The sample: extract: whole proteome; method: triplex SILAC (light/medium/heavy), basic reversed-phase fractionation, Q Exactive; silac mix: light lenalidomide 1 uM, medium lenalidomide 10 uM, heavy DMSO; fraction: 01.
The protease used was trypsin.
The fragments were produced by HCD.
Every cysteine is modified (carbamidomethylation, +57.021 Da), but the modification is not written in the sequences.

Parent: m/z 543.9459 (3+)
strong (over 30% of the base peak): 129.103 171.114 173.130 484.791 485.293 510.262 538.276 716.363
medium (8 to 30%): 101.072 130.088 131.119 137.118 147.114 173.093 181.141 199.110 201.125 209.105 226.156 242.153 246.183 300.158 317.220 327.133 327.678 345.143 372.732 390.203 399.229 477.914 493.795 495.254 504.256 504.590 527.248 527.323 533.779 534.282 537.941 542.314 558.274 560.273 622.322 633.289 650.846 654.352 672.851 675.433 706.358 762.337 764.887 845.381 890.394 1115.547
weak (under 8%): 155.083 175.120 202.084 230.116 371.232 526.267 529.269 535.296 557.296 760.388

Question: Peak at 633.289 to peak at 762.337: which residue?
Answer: The peaks are 129.048 apart, matching glutamate (E) with residue mass 129.043.

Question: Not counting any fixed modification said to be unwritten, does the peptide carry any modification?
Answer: No reportable modification.

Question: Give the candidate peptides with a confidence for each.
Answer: {"TPSTKPKQENEGGEK": "very strong, 99%"}

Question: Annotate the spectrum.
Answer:
- 101.072: imm. Q
- 129.103: y1-H2O
- 130.088: y1-NH3
- 147.114: y1
- 171.114: a2
- 199.110: b2
- 390.203: y4
- 477.914: y13^3+
- 510.262: y14^3+
- 537.941: precursor-H2O^3+
- 538.276: precursor-NH3^3+
- 558.274: y10^2+
- 622.322: y11^2+
- 633.289: y6
- 672.851: y12^2+
- 716.363: y13^2+
- 762.337: y7
- 764.887: y14^2+
- 890.394: y8
- 1115.547: y10